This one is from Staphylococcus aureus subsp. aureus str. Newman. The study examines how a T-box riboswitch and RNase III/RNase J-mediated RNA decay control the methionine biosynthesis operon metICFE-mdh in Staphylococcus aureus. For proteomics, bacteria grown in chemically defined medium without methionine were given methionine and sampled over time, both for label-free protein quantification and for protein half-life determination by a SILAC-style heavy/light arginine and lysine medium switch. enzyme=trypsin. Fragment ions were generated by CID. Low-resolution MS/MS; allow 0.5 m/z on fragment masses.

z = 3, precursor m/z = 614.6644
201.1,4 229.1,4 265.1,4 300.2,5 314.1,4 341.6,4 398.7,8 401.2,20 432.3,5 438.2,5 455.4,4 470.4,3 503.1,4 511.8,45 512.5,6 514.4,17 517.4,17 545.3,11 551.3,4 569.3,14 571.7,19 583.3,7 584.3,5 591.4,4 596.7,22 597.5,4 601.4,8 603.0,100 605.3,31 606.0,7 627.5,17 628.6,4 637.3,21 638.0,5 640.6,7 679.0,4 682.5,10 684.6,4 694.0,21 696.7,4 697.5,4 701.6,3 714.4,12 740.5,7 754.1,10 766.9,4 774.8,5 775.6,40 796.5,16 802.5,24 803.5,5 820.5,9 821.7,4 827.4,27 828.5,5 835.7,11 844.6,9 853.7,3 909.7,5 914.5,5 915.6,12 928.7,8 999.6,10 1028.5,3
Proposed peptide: EYYLK[Label:13C(6)15N(2)]DIINHLNYK[Label:13C(6)15N(2)] [0.99]
PTMs: a heavy SILAC label on K5 and a heavy SILAC label on K14; Share of listed intensity explained: 41%; Protein's organism: Staphylococcus aureus; Neutral mass: 1840.971 Da
Fragment annotation: a2 265.1, y2-H2O 300.2, y3 432.3, b3-H2O 438.2, y7++ 455.4, y8++ 511.8, y12+++ 517.4, y4 545.3, b4-H2O 551.3, b4 or y9++ 569.3, y10++ 637.3, y5 682.5, y11++ 694.0, b12-H2O++ 754.1, y12++ 775.6, y6 796.5, b6-H2O 802.5, b6 820.5, b13-H2O++ 835.7, b13++ 844.6, y7 909.7, b7-H2O 915.6